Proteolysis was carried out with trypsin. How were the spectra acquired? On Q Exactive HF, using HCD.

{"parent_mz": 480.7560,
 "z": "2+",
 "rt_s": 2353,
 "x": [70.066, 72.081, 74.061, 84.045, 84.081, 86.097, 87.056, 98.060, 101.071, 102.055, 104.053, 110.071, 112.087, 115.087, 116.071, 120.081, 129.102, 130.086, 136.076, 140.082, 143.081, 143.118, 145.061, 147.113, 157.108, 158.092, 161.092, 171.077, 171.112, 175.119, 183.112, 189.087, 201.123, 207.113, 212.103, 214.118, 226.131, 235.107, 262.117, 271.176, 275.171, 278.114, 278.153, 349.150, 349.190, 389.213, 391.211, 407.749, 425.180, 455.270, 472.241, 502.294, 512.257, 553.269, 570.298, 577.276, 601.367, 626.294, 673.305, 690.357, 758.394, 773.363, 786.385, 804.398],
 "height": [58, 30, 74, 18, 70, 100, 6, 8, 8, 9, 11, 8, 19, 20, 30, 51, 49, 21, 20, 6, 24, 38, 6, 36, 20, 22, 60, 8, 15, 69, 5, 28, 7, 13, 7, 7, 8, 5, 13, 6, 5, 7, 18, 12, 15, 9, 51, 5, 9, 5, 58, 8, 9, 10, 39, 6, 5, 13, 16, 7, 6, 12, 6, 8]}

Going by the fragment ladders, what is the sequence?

The neutral mass calculated from the precursor m/z 480.7560 and charge 2+ is 959.497 Da.

y series from the C-terminal end, starting value H2O + H+ (19.018):
y1 175.119: +156.101 = R
y3 391.211: +216.092 = a gap that could be C + L/I, or D + T, or E + S
y(n) 577.276: +186.065 = a gap that could be W, or A + D, or E + G
y(n) 690.357: +113.081 = L/I
y(n) 804.398: +114.041 = N
The whole peptide (MH+) lies 156.11 above the last y ion, matching R

The b ions, taken from the N-terminus, build up from a proton (1.007):
b(n) 455.270: +454.263 = a gap, left open
b(n) 570.298: +115.028 = D
b(n) 673.305: +103.007 = C
b(n) 786.385: +113.080 = L/I
From the final b ion to the whole peptide (MH+ minus water): 156.11 = R

Across the two ladders, b 455.270 to the complement of y 577.276: 71.03 = A

The peptide assignment is RNLADCLR, for which the calculated mass is 959.497 Da. The mass differences alone cannot distinguish L from I.

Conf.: 99%
What each peak is:
| m/z | ion |
|---|---|
| 86.10 | imm(L/I) |
| 87.06 | imm(N) |
| 112.09 | imm(R-NH3) |
| 157.11 | y1-H2O+ |
| 158.09 | y1-NH3+ |
| 175.12 | y1+ |
| 271.18 | y2-NH3+ |
| 391.21 | y3+ |
| 455.27 | b4+ |
| 472.24 | prec-NH3++ |
| 553.27 | b5-NH3+ |
| 570.30 | b5+ |
| 577.28 | y5+ |
| 673.31 | b6+ |
| 690.36 | y6+ |
| 758.39 | a7+ |
| 786.39 | b7+ |
| 804.40 | y7+ |